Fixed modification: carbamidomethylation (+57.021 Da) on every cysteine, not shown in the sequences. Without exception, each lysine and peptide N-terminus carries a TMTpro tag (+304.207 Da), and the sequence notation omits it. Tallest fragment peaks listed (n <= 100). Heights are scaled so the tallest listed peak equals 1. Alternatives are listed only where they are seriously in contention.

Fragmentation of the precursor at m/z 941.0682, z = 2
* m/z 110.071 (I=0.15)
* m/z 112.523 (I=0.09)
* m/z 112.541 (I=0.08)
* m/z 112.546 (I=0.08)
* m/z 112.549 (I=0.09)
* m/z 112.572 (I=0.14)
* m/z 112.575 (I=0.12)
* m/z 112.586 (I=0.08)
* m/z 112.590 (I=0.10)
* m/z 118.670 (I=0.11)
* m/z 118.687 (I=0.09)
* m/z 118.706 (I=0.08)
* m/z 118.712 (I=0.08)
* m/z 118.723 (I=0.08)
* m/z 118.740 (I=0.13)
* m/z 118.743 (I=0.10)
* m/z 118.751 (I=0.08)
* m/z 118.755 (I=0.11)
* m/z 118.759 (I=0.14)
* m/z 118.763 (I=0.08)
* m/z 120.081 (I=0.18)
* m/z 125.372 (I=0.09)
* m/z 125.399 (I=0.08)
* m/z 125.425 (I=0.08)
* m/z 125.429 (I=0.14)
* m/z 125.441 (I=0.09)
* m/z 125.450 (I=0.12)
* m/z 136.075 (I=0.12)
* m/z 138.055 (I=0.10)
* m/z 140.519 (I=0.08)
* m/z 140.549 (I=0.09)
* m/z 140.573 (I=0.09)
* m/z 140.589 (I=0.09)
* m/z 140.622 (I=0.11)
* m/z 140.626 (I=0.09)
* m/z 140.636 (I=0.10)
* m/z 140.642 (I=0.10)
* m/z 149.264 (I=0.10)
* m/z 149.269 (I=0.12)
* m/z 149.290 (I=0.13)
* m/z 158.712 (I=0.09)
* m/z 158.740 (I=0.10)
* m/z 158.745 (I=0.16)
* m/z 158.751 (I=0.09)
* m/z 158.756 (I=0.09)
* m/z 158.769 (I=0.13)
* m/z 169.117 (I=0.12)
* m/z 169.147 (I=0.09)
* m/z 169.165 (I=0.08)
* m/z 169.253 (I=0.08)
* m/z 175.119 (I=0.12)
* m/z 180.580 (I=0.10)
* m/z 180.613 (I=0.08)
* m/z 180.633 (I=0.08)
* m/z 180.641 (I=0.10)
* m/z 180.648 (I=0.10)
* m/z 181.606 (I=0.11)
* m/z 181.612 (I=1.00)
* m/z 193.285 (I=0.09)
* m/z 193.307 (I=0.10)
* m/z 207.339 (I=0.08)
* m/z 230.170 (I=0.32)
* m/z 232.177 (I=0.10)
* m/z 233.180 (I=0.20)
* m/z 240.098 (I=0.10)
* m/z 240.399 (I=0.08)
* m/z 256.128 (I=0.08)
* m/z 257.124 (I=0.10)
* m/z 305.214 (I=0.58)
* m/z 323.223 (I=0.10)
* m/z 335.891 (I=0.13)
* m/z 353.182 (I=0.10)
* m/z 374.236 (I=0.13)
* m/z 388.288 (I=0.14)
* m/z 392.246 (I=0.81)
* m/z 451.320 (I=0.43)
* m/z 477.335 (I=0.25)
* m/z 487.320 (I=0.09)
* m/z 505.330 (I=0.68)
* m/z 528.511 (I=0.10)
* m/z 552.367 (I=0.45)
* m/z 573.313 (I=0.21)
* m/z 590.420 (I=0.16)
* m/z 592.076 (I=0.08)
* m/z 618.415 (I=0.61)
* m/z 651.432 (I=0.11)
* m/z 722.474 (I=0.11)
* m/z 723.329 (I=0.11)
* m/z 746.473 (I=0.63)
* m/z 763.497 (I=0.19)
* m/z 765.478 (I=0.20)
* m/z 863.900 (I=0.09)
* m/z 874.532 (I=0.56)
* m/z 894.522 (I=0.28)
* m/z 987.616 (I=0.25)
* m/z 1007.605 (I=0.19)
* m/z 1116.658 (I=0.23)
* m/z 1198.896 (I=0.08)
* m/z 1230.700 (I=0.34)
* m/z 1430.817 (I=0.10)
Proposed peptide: SLLQQLENVTK
Probability correct: 99%
Monoisotopic mass: 1880.1228 Da
Share of listed intensity explained: 42%
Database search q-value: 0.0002
Source protein: E3 ubiquitin-protein ligase TRIM33 (TRIM33, Q9UPN9)
Species: Homo sapiens
Order not shown by the fragments: none
Fragment ions: 392.246 [b1]; 505.330 [b2]; 746.473 [b4]; 618.415 [b3]; 305.214 [whole tag]; 874.532 [b5]; 552.367 [y2]; 451.320 [y1]; 1230.700 [b8]; 894.522 [y5]; 477.335 [a2]; 987.616 [b6]; 1116.658 [b7]; 765.478 [y4]; 1007.605 [y6]; 590.420 [a3]; 651.432 [y3]; 1430.817 [b10]; 487.320 [b2-H2O]

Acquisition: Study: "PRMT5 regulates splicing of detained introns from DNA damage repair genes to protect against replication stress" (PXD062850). The specimen is from Homo sapiens. Conditions of this sample: material: Merkel cell carcinoma cells. Digestion was done with trypsin. MS instrument: Orbitrap Eclipse | fragmentation: HCD.